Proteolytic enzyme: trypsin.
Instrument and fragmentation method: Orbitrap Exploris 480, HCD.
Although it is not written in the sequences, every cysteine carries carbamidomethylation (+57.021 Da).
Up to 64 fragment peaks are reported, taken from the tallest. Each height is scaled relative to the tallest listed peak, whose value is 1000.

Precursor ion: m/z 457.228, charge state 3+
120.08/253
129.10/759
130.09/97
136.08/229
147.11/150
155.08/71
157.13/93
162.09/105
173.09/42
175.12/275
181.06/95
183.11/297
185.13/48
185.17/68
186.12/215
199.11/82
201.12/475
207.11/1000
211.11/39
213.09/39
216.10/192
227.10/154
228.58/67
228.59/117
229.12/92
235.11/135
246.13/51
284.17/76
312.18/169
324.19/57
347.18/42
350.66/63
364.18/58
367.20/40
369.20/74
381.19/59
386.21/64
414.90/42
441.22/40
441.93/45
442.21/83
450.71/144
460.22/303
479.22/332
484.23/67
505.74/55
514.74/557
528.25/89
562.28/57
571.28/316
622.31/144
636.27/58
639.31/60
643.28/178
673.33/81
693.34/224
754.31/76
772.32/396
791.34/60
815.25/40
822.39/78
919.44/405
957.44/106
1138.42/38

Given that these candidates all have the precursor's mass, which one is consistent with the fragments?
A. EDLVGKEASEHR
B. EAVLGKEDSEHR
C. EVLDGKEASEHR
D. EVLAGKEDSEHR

Select D (EVLAGKEDSEHR).

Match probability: 99%
Explained peaks:
ion	m/z
y9^2	514.74
a2	201.12
y6	772.32
y8^2	479.22
y10^2	571.28
y1	175.12
y5	643.28
y2	312.18
y7^2	450.71
y8	957.44
b2	229.12
y4	528.25
y6-H2O	754.31
int. AGKE	386.21
y10^3	381.19
y10-H2O^2	562.28
b3-H2O	324.19
y9-H2O^2	505.74
y3	441.22
b2-H2O	211.11